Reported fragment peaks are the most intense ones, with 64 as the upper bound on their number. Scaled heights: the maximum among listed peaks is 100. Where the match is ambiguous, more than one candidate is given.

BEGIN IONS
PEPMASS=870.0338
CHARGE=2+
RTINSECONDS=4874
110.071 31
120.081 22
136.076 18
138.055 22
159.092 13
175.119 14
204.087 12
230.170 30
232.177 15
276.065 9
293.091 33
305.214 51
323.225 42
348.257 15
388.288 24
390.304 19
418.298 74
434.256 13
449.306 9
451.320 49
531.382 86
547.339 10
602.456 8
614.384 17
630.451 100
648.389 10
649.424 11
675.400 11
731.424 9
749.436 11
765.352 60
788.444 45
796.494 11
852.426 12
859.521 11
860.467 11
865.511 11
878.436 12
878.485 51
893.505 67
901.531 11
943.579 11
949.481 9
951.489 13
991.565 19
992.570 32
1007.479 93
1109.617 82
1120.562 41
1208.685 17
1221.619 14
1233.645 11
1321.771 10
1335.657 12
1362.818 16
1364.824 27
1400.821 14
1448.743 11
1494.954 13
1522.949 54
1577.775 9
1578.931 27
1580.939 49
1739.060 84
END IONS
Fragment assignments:
* 649.424 = y3
* 796.494 = y4
* 1109.617 = y7
* 1208.685 = y8
* 1321.771 = y9
* 418.298 = b1
* 531.382 = b2
* 630.451 = b3
* 943.579 = b6
* 1522.949 = b8
* 390.304 = a1
* 602.456 = a3
* 1494.954 = a8
* 1739.060 = p
* 893.505 = int(PSEFK(tmtpro))
* 120.081 = F immonium
* 305.214 = cleaved tag
Best hit: (tmtpro)-LIVPSEFK(tmtpro)PT, very high, 99%
Formula: C70[13C]14H137N13[15N]4O21
Calculated monoisotopic mass: 1738.0526 Da
Error: +0.3 ppm
Bonds covered: 6 of 9
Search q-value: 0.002
Observed mass: 1738.053 Da
Specificity: one end was not made by the enzyme
Order not fixed by the main ion series: P4-E6, P9-T10

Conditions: Sample organism: Rattus norvegicus. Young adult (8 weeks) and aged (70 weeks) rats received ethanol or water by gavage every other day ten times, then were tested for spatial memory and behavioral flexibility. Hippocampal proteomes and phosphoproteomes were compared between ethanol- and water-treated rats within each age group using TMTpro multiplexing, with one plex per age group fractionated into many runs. Sample conditions: material: hippocampus; time: aged (70 weeks old at start); tmt mix: ethanol gavage and water gavage rats; fraction: 16. The proteins had been digested by trypsin. The measurements were made on Q Exactive HF.